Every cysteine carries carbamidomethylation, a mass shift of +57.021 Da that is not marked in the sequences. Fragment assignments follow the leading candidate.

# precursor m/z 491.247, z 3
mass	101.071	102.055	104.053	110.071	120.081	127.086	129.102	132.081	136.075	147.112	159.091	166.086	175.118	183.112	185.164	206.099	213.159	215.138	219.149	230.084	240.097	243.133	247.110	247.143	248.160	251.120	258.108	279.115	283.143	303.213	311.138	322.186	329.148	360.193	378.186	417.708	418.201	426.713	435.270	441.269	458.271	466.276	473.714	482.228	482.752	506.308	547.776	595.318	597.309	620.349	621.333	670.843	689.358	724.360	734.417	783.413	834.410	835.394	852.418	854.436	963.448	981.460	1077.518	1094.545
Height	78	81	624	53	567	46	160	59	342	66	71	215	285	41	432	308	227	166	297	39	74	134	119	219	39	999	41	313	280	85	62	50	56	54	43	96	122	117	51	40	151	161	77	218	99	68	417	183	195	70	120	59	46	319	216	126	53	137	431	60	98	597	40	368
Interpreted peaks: 175.118 [y1]; 303.213 [y2]; 466.276 [y3]; 595.318 [y4]; 724.360 [y5]; 852.418 [y6]; 426.713 [y6^2]; 981.460 [y7]; 1094.545 [y8]; 547.776 [y8^2]; 597.309 [y9^2]; 670.843 [y10^2]; 279.115 [b2]; 378.186 [b3]; 834.410 [y6-H2O]; 835.394 [y6-NH3]; 417.708 [y6-H2O^2]; 418.201 [y6-NH3^2]; 963.448 [y7-H2O]; 482.228 [y7-H2O^2]; 1077.518 [y8-NH3]; 251.120 [a2]; 185.164 [VL-CO internal]; 213.159 [VL internal]; 215.138 [LE-CO internal]; 219.149 [FV-CO internal]; 240.097 [EQ-H2O internal]; 243.133 [LE internal]; 247.143 [FV internal]; 258.108 [EQ internal]; 101.071 [imm Q]; 102.055 [imm E]; 104.053 [imm M]; 120.081 [imm F]; 136.075 [imm Y]
Candidate sequences:
#1 MFVLEQEEYKR	secure, 99%
Modified residues: none | Calculated mass: 1470.7177 Da | Explained intensity: 75% | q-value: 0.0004 | Peptide ends: one end was not made by the enzyme | Order not fixed by the main ion series: none

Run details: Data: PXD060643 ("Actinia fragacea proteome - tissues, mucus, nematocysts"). The sample originates from Actinia fragacea. Sample details: material: nematocysts; extract: SDT buffer protein extract, trypsin digest. The proteins had been digested by trypsin. Mass spectrometer used: Q Exactive HF.